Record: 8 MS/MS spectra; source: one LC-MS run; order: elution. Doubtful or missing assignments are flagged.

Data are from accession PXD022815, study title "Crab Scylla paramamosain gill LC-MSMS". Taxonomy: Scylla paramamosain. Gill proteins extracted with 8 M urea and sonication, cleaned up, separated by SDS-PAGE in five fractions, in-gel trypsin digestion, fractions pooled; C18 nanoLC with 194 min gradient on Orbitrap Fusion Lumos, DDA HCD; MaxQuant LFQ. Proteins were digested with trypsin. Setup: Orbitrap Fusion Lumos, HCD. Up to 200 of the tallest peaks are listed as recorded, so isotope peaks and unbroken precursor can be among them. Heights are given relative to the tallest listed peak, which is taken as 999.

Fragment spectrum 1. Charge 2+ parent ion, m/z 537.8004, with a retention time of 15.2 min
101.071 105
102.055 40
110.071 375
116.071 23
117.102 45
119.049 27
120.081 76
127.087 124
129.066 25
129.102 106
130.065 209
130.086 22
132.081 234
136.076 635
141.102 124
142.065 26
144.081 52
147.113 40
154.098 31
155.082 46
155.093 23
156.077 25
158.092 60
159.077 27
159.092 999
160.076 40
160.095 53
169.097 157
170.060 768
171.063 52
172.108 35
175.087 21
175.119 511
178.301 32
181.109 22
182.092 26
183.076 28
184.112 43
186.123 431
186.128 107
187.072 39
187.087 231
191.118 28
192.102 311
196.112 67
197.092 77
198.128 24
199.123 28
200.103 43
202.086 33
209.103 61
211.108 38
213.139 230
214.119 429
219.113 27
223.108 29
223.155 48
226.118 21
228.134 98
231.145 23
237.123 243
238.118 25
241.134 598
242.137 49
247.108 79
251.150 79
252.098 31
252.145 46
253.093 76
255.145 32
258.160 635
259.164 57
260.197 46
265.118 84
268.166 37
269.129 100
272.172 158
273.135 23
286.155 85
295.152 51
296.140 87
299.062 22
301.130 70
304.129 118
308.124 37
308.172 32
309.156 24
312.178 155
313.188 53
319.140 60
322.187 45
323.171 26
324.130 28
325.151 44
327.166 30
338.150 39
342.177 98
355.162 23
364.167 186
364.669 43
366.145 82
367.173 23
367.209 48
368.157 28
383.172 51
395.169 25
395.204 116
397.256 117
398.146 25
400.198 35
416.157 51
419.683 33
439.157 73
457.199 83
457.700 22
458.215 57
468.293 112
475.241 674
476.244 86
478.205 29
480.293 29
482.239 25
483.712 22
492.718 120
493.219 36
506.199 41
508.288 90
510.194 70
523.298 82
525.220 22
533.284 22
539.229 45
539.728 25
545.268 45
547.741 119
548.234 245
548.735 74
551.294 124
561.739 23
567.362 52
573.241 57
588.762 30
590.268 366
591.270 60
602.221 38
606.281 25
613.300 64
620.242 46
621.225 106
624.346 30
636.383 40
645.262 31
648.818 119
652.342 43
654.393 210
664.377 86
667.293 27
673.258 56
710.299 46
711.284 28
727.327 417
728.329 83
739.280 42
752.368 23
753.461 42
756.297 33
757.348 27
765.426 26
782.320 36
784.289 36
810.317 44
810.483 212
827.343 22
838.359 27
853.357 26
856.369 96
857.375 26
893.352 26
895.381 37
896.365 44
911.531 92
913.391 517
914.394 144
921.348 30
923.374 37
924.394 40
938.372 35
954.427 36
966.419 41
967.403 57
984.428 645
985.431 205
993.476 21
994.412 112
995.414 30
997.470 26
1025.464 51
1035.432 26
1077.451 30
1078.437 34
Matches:
  YTGVSVAHIK - firm
Backbone bonds with an ion: 9 of 9; Source protein: protein-glutamine gamma-glutamyltransferase (O3P69_015979, A0AAW0T978); Protein positions: 581-590; Neutral mass: 1073.586 Da
Annotation:
imm. H	110.07
y_1-H2O	129.10
y_1-NH3	130.09
imm. Y	136.08
y_1	147.11
a_2	237.12
b_2-H2O	247.11
y_2	260.20
b_2	265.12
b_3-H2O	304.13
y_3	397.26
y_4	468.29
y_5	567.36
y_6-H2O	636.38
y_6	654.39
y_7	753.46
y_8	810.48
y_9	911.53

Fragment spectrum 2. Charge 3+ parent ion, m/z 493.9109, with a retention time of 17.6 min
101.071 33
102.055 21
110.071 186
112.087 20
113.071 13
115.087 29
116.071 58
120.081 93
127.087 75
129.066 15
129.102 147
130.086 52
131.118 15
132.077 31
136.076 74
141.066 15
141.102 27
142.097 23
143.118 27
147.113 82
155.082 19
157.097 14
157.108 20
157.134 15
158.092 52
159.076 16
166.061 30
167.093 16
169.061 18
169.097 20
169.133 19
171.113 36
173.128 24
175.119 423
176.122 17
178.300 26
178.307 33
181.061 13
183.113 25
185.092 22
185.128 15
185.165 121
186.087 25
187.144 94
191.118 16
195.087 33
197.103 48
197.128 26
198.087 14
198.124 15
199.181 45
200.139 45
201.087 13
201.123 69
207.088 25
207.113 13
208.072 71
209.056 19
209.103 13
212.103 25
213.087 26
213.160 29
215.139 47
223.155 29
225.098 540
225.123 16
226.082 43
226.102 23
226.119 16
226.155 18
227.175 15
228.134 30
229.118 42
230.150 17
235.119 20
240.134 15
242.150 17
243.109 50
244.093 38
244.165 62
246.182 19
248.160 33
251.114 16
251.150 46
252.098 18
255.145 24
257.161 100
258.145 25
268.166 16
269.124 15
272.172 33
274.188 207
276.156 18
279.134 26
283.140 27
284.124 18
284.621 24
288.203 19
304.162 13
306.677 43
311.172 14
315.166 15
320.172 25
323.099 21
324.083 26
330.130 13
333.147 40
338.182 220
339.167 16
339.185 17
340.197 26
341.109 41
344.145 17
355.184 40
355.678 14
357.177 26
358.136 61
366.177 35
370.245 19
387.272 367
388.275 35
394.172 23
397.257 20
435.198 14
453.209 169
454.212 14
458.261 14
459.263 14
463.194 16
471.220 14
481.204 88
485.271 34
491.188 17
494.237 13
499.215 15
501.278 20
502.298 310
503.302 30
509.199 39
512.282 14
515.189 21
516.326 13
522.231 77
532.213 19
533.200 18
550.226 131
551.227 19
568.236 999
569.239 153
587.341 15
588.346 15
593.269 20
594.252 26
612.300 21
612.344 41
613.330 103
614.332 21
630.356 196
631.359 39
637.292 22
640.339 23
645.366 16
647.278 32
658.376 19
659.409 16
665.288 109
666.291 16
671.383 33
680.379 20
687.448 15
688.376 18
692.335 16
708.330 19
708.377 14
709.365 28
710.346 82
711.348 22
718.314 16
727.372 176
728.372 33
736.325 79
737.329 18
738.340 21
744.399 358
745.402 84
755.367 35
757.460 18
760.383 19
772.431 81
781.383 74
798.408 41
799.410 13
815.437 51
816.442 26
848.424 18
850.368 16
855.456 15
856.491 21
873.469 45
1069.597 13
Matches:
  SHLDDPANQDIVR - firm
Backbone bonds with an ion: 11 of 12; Source protein: Aconitate hydratase, mitochondrial (O3P69_003036, A0AAW0ULK6); Protein positions: 39-51; Neutral mass: 1478.711 Da
Annotation:
imm. Q	101.07
imm. H	110.07
imm. R-NH3	112.09
internal PA-CO	141.10
y_1-H2O	157.11
y_1-NH3	158.09
internal PA	169.10
y_1	175.12
y_1 isotope	176.12
internal DP-CO	185.09
internal IV-CO	185.17
internal AN	186.09
a_2	197.10
internal LD-CO	201.12
b_2-H2O	207.09
internal DP	213.09
internal IV	213.16
internal HL-CO	223.16
b_2	225.10
b_2 isotope	226.10
internal LD	229.12
internal NQ	243.11
internal QD	244.09
internal HL	251.15
y_2-NH3	257.16
y_2	274.19
internal PAN	283.14
internal DPA	284.12
b_5++	284.62
y_5-H2O++	306.68
b_3-H2O	320.17
b_6++	333.15
b_3	338.18
b_3 isotope	339.19
internal LDD	344.15
internal QDI	357.18
internal NQD	358.14
internal HLD	366.18
y_3-NH3	370.25
y_3	387.27
y_3 isotope	388.28
b_4-H2O	435.20
b_4	453.21
b_4 isotope	454.21
internal NQDI	471.22
b_9-NH3++	481.20
y_4-NH3	485.27
y_4	502.30
y_4 isotope	503.30
b_5-H2O	550.23
b_5-H2O isotope	551.23
b_5	568.24
b_5 isotope	569.24
y_5-H2O	612.34
y_5-NH3	613.33
y_5-NH3 isotope	614.33
y_5	630.36
y_5 isotope	631.36
a_6	637.29
b_6-H2O	647.28
b_6	665.29
b_6 isotope	666.29
a_7	708.33
b_7-H2O	718.31
y_6-NH3	727.37
y_6-NH3 isotope	728.37
b_7	736.33
b_7 isotope	737.33
y_6	744.40
y_6 isotope	745.40
y_7-NH3	798.41
y_7-NH3 isotope	799.41
y_7	815.44
y_7 isotope	816.44
b_8	850.37

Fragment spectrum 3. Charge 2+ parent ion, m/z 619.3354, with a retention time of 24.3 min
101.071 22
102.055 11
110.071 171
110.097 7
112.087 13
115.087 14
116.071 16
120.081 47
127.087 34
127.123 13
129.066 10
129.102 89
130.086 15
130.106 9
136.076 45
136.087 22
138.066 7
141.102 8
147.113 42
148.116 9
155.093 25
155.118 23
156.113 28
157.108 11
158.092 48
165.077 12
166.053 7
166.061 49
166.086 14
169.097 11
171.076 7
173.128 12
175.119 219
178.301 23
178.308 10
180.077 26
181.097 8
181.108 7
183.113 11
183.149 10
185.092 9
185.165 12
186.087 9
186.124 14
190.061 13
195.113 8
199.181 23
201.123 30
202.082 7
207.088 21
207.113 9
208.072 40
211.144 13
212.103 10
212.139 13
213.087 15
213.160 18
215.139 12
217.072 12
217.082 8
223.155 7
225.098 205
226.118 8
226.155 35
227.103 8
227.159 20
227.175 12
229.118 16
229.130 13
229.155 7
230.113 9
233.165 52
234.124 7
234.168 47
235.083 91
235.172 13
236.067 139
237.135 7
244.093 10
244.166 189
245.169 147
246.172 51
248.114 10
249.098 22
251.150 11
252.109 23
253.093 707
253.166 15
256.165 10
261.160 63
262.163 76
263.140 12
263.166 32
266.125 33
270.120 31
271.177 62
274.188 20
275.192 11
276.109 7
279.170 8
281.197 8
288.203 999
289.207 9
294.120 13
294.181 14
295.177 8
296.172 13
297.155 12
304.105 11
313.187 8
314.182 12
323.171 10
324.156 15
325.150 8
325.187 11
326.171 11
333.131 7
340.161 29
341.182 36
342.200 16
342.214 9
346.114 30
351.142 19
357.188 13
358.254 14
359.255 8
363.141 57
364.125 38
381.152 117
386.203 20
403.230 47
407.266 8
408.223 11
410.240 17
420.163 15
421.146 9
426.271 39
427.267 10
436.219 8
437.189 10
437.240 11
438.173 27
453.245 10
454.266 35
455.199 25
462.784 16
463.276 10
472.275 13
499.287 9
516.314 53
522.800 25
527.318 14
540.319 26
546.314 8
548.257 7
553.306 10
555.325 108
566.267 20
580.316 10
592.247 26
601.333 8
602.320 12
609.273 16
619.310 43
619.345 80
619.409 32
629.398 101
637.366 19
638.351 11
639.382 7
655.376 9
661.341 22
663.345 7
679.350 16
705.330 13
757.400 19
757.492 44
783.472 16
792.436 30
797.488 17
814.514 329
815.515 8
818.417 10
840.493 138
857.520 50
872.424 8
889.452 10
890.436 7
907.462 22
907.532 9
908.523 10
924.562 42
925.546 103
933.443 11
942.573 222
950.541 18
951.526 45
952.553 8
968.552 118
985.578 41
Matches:
  DHQGK(+43.01)IIDLR - good
Backbone bonds with an ion: 8 of 9; Source protein: Tyrosinase copper-binding domain-containing protein (O3P69_015327, A0AAW0T520); Protein positions: 324-333; Neutral mass: 1236.656 Da
Annotation:
imm. Q	101.07
imm. H	110.07
imm. R-NH3	112.09
y_1-H2O	157.11
y_1-NH3	158.09
y_1	175.12
internal QG	186.09
internal II-CO	199.18
internal ID-CO	201.12
a_2	225.10
internal II	227.18
internal ID	229.12
internal GK(+43.01)	229.13
b_2-H2O	235.08
b_2	253.09
internal HQ	266.13
y_2-NH3	271.18
y_2	288.20
y_2 isotope	289.21
internal IID	342.20
internal GK(+43.01)I	342.21
internal QGK(+43.01)	357.19
b_3-H2O	363.14
b_3-NH3	364.13
b_3	381.15
y_3-NH3	386.20
y_3	403.23
b_4-H2O	420.16
b_4-NH3	421.15
b_4	438.17
y_4-NH3	499.29
y_4	516.31
y_9-NH3++	553.31
b_5-NH3	592.25
b_5	609.27
y_5	629.40
b_6-NH3	705.33
y_6-NH3	783.47
b_7-NH3	818.42
y_7-NH3	840.49
y_7	857.52
b_8-NH3	933.44
y_8-NH3	968.55
y_8	985.58

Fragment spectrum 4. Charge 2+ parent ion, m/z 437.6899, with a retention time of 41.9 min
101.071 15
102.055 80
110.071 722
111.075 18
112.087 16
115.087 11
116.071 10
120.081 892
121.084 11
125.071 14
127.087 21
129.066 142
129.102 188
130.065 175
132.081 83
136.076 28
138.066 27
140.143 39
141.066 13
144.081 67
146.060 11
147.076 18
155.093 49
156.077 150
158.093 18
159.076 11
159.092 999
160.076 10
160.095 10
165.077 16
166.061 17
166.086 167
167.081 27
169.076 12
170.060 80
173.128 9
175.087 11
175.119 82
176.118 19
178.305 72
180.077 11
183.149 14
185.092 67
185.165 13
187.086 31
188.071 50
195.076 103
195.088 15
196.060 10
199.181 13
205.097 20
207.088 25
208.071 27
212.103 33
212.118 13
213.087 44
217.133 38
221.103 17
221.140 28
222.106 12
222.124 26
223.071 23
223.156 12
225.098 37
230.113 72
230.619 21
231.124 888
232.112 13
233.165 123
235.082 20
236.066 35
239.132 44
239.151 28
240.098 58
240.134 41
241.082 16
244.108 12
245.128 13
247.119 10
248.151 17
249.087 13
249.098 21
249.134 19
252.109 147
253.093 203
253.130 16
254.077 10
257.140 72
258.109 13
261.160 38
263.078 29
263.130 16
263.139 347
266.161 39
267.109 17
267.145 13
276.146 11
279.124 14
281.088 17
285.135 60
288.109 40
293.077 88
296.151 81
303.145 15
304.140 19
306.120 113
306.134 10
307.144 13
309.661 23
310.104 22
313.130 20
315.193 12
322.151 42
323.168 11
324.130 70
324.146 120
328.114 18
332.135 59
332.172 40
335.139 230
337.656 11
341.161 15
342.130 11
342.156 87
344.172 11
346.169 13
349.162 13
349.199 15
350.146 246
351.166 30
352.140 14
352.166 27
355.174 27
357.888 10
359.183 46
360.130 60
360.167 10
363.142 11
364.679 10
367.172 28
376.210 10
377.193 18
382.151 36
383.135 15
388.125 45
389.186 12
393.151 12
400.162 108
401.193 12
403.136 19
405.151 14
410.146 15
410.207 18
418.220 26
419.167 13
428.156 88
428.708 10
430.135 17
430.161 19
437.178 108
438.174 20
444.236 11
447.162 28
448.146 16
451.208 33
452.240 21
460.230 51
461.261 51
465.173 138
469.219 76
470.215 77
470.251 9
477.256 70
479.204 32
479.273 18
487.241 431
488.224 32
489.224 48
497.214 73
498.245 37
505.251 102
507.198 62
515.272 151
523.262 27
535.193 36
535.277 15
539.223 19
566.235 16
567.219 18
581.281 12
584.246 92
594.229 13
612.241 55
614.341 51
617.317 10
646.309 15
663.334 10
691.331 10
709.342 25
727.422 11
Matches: no peptide assigned
Neutral mass: 873.365 Da

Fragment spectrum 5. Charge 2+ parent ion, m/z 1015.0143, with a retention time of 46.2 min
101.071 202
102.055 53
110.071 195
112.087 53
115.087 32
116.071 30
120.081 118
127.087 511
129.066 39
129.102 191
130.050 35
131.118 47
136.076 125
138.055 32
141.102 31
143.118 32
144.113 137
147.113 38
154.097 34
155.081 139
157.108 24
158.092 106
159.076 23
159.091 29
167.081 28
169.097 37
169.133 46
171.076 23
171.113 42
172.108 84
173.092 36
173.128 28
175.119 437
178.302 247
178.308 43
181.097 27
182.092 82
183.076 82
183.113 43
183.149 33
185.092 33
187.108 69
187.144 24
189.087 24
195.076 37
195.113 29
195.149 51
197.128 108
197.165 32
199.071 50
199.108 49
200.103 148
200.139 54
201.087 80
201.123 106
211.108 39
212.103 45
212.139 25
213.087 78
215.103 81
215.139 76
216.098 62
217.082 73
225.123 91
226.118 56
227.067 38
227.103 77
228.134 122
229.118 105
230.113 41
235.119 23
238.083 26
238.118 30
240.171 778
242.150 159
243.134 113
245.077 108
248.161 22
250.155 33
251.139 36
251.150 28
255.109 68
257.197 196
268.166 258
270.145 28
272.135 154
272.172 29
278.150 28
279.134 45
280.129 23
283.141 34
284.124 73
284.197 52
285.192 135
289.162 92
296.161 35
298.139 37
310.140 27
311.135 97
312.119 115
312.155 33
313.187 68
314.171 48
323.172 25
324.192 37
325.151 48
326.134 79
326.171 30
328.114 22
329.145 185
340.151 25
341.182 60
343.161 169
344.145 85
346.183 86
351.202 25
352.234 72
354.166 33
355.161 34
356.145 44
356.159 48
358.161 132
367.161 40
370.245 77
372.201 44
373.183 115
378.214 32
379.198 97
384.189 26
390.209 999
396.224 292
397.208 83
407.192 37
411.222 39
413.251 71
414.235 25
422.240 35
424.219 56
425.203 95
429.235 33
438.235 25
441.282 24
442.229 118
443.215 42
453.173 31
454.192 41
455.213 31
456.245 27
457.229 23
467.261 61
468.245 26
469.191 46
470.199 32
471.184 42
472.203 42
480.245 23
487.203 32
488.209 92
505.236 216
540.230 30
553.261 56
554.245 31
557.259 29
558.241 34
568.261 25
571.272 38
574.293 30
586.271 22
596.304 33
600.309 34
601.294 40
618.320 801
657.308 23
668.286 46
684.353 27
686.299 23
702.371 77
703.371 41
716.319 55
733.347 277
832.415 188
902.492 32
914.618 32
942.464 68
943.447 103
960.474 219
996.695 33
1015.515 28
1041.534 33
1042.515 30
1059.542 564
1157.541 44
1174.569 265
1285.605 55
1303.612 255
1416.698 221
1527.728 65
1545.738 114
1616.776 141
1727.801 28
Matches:
  (+43.01)-KLQAELEDVQVDIDTNR - good
Backbone bonds with an ion: 16 of 16; Source protein: Myosin motor domain-containing protein (O3P69_018921, A0AAW0SHC1); Protein positions: 1084-1100; Neutral mass: 2028.014 Da
Annotation:
imm. Q	101.07
imm. E	102.06
imm. R-NH3	112.09
a_1	144.11
y_1-H2O	157.11
y_1-NH3	158.09
b_1	172.11
internal AE-CO	173.09
y_1	175.12
internal AE-H2O	183.08
internal DV-CO	187.11
internal DT-CO	189.09
internal DT-H2O	199.07
internal QA	200.10
internal VQ-CO	200.14
internal AE	201.09
internal DI-CO	201.12
internal DV	215.10
internal EL-CO	215.14
internal TN	216.10
internal DT	217.08
internal EL-H2O	225.12
internal ED-H2O	227.07
internal VQ	228.13
internal DI	229.12
internal LQ	242.15
internal EL	243.13
internal ED	245.08
a_2	257.20
b_2-NH3	268.17
y_2-NH3	272.14
b_2	285.19
y_2	289.16
internal AEL-H2O	296.16
internal QAE-H2O	311.14
internal LQA	313.19
internal AEL	314.17
internal EDV-H2O	326.13
internal QAE	329.15
internal LED-H2O	340.15
internal DVQ	343.16
internal EDV	344.15
internal LED	358.16
y_3-H2O	372.20
y_3-NH3	373.18
y_3	390.21
b_3-NH3	396.22
b_3	413.25
internal LQAE	442.23
internal AELE	443.22
internal QVDI	456.25
internal LEDV	457.23
b_4-NH3	467.26
internal EDVQ	472.20
internal ELED	487.20
y_4-NH3	488.21
y_4	505.24
b_5-NH3	596.30
y_5-H2O	600.31
y_5-NH3	601.29
y_5	618.32
y_6-NH3	716.32
y_6	733.35
y_7	832.42
y_8-H2O	942.46
y_8-NH3	943.45
y_8	960.47
y_9-H2O	1041.53
y_9-NH3	1042.52
y_9	1059.54
y_10-NH3	1157.54
y_10	1174.57
y_11-H2O	1285.61
y_11	1303.61
y_12	1416.70
y_13-H2O	1527.73
y_13	1545.74
y_14	1616.78
y_15-NH3	1727.80

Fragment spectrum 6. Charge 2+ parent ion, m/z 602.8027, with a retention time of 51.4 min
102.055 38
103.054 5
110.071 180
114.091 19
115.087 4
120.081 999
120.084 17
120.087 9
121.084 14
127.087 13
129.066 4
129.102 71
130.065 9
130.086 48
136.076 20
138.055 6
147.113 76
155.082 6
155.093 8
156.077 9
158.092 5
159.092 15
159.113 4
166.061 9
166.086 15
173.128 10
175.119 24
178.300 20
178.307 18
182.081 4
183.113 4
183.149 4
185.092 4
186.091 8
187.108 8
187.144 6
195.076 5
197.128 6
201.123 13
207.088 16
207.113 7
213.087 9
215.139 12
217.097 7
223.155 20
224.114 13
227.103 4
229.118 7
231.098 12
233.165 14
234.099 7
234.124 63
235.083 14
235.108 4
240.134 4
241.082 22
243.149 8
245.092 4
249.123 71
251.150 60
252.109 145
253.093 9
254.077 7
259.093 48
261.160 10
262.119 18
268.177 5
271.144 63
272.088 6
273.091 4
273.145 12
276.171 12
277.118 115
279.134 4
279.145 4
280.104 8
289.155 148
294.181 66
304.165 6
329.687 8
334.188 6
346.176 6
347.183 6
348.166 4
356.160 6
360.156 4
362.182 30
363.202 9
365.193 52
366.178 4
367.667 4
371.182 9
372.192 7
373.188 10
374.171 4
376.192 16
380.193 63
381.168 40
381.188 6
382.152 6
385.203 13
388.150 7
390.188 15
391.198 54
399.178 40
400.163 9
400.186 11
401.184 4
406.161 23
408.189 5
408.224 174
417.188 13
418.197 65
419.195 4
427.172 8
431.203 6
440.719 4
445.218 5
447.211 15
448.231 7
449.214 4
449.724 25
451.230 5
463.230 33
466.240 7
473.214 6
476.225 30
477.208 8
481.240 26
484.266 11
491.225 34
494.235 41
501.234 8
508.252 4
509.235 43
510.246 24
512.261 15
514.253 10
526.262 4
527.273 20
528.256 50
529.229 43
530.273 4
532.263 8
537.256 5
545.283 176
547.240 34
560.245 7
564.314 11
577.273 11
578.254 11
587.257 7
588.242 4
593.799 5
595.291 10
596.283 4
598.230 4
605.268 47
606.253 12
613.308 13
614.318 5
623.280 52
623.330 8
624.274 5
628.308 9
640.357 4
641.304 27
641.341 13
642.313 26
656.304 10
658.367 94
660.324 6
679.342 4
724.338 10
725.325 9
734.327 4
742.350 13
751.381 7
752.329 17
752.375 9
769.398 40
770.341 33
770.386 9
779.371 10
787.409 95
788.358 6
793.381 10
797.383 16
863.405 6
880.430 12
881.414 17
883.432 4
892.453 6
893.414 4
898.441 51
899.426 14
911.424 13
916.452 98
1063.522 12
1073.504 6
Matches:
  (+27.99)-IFEELHNFK - good
Backbone bonds with an ion: 8 of 8; Source protein: Tyrosinase copper-binding domain-containing protein (O3P69_015327, A0AAW0T6A2); Protein positions: 656-664; Neutral mass: 1203.591 Da
Annotation:
imm. E	102.06
imm. H	110.07
a_1	114.09
imm. F	120.08
imm. F isotope	121.08
y_1-H2O	129.10
y_1-NH3	130.09
y_1	147.11
internal LH-CO	223.16
internal HN-CO	224.11
internal EE-CO	231.10
internal NF-CO	234.12
internal EE-H2O	241.08
internal FE-CO	249.12
internal LH	251.15
internal HN	252.11
internal EE	259.09
a_2	261.16
internal NF	262.12
b_2-H2O	271.14
y_4++	273.15
y_2-H2O	276.17
internal FE	277.12
b_2	289.16
y_2	294.18
y_5++	329.69
internal ELH-H2O	362.18
internal LHN	365.19
internal ELH	380.19
y_6-H2O++	385.20
internal FEE-H2O	388.15
b_6-H2O++	390.19
y_3-NH3	391.20
internal HNF	399.18
internal FEE	406.16
y_3	408.22
b_3	418.20
b_7-H2O++	447.21
y_7-H2O++	449.72
internal ELHN	494.24
internal EELH	509.24
internal LHNF	512.26
y_4-H2O	527.27
y_4-NH3	528.26
b_4-H2O	529.23
y_8++	532.26
y_4	545.28
b_4	547.24
precursor-H2O++	593.80
y_5-NH3	641.34
y_5	658.37
b_5	660.32
y_6-H2O	769.40
y_6-NH3	770.39
b_6-H2O	779.37
y_6	787.41
b_6	797.38
a_7	883.43
b_7-H2O	893.41
y_7-H2O	898.44
y_7-NH3	899.43
b_7	911.42
y_7	916.45
y_8	1063.52

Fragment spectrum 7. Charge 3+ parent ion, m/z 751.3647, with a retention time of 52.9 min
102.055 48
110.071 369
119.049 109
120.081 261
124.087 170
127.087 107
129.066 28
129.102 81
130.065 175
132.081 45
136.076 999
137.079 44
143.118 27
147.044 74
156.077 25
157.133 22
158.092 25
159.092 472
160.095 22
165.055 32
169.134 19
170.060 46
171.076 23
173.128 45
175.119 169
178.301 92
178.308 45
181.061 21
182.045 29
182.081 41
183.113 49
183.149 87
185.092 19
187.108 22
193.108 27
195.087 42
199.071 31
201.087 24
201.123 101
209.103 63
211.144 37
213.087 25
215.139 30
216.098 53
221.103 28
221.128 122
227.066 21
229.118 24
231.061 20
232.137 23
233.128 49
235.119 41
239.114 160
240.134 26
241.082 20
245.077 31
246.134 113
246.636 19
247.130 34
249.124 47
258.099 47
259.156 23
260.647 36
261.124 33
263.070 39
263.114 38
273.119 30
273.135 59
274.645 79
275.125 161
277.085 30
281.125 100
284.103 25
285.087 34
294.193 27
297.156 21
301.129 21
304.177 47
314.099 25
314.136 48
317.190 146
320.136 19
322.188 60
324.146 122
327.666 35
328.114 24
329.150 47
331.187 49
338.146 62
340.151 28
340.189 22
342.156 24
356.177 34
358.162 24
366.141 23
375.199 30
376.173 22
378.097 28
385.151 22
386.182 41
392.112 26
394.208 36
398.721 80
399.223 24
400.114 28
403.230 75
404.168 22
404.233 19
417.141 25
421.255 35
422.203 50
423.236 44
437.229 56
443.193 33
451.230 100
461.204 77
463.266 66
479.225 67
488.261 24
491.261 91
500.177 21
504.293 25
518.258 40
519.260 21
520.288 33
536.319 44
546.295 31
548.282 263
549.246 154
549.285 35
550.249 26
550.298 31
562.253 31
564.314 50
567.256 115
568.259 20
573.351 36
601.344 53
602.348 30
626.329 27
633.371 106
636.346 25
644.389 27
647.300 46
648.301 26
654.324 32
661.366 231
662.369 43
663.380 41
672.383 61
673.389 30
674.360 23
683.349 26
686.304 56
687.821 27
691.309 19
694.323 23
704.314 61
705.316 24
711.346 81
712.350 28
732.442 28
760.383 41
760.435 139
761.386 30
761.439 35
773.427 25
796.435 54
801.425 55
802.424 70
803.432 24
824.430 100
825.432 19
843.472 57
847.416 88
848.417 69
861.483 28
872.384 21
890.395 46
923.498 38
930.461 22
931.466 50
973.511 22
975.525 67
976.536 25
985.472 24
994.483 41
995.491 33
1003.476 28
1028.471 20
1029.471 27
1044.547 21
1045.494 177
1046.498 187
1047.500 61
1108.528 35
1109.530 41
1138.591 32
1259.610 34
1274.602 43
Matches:
  RFPSLAEEDVNFSIEDIDR - good
Backbone bonds with an ion: 15 of 18; Neutral mass: 2251.072 Da
Annotation:
imm. E	102.06
imm. F	120.08
y_1-NH3	158.09
y_1	175.12
y_2-NH3	273.12
b_2	304.18
y_3	403.23
y_3 isotope	404.23
b_4	488.26
y_4	518.26
y_4 isotope	519.26
a_5	573.35
b_5	601.34
b_5 isotope	602.35
a_6	644.39
y_5	647.30
y_5 isotope	648.30
b_6	672.38
b_6 isotope	673.39
y_6	760.38
y_6 isotope	761.39
a_7	773.43
b_7	801.43
y_7	847.42
y_7 isotope	848.42
b_8	930.46
y_8	994.48
y_8 isotope	995.49
b_9-NH3	1028.47
b_9	1045.49
b_9 isotope	1046.50
b_9 2nd isotope	1047.50
y_9	1108.53
y_9 isotope	1109.53

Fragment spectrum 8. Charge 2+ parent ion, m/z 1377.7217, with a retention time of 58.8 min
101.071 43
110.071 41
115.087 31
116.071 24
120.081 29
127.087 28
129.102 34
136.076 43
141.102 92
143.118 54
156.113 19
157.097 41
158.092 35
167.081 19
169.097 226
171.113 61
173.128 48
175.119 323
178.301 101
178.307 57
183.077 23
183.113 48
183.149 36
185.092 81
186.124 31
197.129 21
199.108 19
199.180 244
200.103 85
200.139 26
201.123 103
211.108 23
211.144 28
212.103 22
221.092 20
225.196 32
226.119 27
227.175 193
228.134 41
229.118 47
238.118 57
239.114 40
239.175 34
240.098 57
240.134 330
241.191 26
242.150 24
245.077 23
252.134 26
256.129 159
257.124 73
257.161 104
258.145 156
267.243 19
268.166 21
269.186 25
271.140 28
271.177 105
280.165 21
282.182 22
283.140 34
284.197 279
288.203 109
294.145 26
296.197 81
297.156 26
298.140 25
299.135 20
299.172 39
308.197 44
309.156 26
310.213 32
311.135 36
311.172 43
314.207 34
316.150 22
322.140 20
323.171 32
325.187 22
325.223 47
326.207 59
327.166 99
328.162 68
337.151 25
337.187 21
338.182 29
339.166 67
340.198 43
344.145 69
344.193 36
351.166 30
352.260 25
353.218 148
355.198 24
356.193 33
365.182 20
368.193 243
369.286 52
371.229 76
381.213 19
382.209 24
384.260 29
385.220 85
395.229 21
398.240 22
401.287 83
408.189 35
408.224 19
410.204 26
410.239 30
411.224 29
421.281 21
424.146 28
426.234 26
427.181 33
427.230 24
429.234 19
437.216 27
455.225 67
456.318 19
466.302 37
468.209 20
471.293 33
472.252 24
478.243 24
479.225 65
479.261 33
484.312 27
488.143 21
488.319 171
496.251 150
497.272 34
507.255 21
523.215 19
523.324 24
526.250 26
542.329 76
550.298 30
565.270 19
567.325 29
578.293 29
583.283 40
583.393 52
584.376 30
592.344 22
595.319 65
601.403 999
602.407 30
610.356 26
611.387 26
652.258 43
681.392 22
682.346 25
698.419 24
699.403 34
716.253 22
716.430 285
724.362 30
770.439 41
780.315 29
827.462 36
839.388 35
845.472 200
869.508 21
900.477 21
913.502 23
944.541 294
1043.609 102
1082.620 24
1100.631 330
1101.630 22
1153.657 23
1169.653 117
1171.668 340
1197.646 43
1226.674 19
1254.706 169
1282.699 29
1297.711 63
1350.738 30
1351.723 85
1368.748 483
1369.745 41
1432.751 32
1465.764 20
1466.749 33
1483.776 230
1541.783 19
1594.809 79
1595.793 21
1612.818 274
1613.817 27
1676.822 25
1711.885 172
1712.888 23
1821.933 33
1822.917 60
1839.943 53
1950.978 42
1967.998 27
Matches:
  LLGLSPAAQQVEDN(+0.98)MAGVLEDLSIIR selected as M+1 - tentative
  LLGLSPAAQ(+0.98)QVEDNMAGVLEDLSIIR selected as M+1 - speculative
  LLGLSPAAQQ(+0.98)VEDNMAGVLEDLSIIR selected as M+1 - speculative
Neutral mass: 2753.429 Da (M+1 peak)
Annotation (top candidate):
imm. Q	101.07
y_1-NH3	158.09
y_1	175.12
a_2	199.18
b_2	227.18
internal AGV	228.13
internal SPA-H2O	238.12
internal PAA	240.13
internal SPA	256.13
internal GLS	258.15
internal AAQ	271.14
y_2-NH3	271.18
b_3	284.20
y_2	288.20
internal LSI-H2O	296.20
internal DLS-H2O	298.14
internal LSI	314.21
internal DLS	316.15
internal SPAA	327.17
internal AQQ	328.16
internal VED	344.15
internal GLSP	355.20
internal QQV	356.19
internal PAAQ	368.19
internal LGLS	371.23
y_3-NH3	384.26
y_3	401.29
internal AQQV	427.23
internal DLSI	429.23
a_5	456.32
b_5-H2O	466.30
y_4-NH3	471.29
b_5	484.31
y_4	488.32
internal PAAQQ	496.25
y_5-H2O	583.39
y_5-NH3	584.38
internal PAAQQV	595.32
y_5	601.40
y_5 isotope	602.41
y_6-H2O	698.42
y_6-NH3	699.40
y_6	716.43
y_7-H2O	827.46
y_7	845.47